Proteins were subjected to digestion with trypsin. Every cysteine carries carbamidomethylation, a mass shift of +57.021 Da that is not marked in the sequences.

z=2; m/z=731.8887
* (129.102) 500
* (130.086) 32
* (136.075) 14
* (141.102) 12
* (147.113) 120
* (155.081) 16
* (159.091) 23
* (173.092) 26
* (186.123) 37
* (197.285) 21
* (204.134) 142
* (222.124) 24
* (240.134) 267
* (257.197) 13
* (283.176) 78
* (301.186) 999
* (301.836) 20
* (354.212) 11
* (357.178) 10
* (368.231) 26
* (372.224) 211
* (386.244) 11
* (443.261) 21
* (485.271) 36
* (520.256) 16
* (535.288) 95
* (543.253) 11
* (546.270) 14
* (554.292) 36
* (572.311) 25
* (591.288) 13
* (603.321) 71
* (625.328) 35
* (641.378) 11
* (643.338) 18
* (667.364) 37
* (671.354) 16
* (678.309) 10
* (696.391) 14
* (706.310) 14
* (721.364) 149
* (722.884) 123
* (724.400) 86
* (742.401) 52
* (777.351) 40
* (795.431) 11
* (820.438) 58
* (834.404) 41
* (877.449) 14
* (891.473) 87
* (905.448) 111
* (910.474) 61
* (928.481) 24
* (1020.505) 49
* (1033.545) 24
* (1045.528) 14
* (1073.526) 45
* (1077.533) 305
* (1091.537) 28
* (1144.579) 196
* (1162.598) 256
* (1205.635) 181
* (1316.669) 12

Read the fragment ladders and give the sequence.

The precursor at m/z 731.8887 with charge 2+ has a neutral mass of 1461.763 Da.

Stepping through the y ions from the C-terminus, beginning from water plus a proton (19.018):
y1 147.113: +128.095 = K
y2 204.134: +57.021 = G
y3 301.186: +97.052 = P
y4 372.224: +71.038 = A
y5 535.288: +163.064 = Y
y6 721.364: +186.076 = W
y7 820.438: +99.074 = V
y8 891.473: +71.035 = A
y9 1020.505: +129.032 = E
y10 1077.533: +57.028 = G
y11 1205.635: +128.102 = K
Final y -> MH+: 257.14 = perhaps A + W, or E + K, or R + T (order unknown)

Series: b; read from: N-terminus; start: a proton (1.007):
b(n) 386.244: +385.237 = an unresolved gap
b(n) 443.261: +57.017 = G
b(n) 572.311: +129.050 = E
b(n) 643.338: +71.027 = A
b(n) 742.401: +99.063 = V
b(n) 928.481: +186.080 = W
b(n) 1091.537: +163.056 = Y

Combined: [257.14]KGEAVWYAPGK. These steps give only the mass of each gap.

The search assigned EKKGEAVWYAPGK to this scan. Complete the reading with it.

The gap of 257.14 is EK, calculated 257.138.
Whole peptide: calculated 1461.762 Da, measured 1461.763.

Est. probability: 0.99
Annotated peaks:
129.10,y1-18
130.09,y1-17
136.08,Imm-Y
147.11,y1
155.08,int PG
159.09,Imm-W
186.12,y2-18
204.13,y2
240.13,b2-18
257.20,int KK
283.18,y3-18
301.19,y3
354.21,y4-18
357.18,int GEAV
368.23,b3-18
372.22,y4
386.24,b3
443.26,b4
520.26,int AVWY
535.29,y5
546.27,b9(2+)
554.29,b5-18
572.31,b5
603.32,y11(2+)
625.33,b6-18
643.34,b6
667.36,y12(2+)
721.36,y6
722.88,precursor-18(2+)
724.40,b7-18
742.40,b7
820.44,y7
891.47,y8
910.47,b8-18
928.48,b8
1020.51,y9
1073.53,b9-18
1077.53,y10
1091.54,b9
1144.58,b10-18
1162.60,b10
1205.64,y11
1316.67,b12